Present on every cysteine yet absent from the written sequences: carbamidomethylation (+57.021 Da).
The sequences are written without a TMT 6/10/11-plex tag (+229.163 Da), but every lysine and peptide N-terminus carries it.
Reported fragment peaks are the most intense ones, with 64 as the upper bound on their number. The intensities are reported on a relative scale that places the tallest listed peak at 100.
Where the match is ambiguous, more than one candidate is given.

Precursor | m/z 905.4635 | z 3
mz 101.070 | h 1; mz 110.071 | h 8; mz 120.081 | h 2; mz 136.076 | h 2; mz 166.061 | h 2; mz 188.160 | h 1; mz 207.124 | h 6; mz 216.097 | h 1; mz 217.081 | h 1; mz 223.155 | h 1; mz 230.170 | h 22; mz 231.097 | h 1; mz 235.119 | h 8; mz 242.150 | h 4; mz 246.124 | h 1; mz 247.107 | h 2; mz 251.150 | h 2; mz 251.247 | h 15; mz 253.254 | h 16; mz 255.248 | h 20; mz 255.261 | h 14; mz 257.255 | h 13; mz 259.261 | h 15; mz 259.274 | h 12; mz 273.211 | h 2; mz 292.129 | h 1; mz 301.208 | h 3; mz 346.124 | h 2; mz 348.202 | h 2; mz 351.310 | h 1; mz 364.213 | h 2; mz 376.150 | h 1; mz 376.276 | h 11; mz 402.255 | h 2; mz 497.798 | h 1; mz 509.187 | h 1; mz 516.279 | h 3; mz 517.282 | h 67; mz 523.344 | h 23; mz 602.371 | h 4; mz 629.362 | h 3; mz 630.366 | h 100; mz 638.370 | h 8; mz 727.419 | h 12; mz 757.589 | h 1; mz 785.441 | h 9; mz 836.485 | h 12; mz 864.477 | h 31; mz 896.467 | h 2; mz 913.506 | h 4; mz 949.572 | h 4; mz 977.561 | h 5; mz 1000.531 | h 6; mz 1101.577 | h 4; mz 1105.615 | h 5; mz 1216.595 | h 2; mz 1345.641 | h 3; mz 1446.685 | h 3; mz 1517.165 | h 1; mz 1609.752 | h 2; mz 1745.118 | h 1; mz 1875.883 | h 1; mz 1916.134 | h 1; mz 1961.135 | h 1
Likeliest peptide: ATDLPHLQYTEDTSQFDFK (99%)
Explained intensity: 75%
Bond coverage: 18 of 18
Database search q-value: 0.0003
Measured neutral mass: 2713.369 Da
Residues the ladder does not order: none
Explained peaks:
630.366	b4
517.282	b3
864.477	b6
523.344	y2
230.170	cleaved tag
836.485	a6
727.419	b5
376.276	y1
785.441	y4
110.071	imm H
235.119	internal PH
638.370	y3
207.124	internal PH-CO
1000.531	y6
977.561	b7
1105.615	b8
913.506	y5
602.371	a4
949.572	a7
242.150	internal LQ
1101.577	y7
301.208	b1
1345.641	y9
1446.685	y10
120.081	imm F
1609.752	y11
136.076	imm Y
1216.595	y8
896.467	y5-NH3
348.202	internal LPH
346.124	internal TED
273.211	a1
402.255	b2
251.150	internal HL
216.097	internal SQ
223.155	internal HL-CO
101.070	imm Q
217.081	internal TD
509.187	internal YTED
231.097	internal TE
292.129	internal QY

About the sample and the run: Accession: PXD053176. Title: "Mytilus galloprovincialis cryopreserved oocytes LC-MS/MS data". Sample: Mytilus galloprovincialis. Recorded for this sample: material: oocytes; multiplexed conditions: seawater control, DMSO 1.5 M, ethylene glycol 1.5 M, each cryoprotectant with flash freezing or monitored slow freezing; fraction: 4. Digestion of the proteins employed trypsin. Measured on LTQ Orbitrap Elite.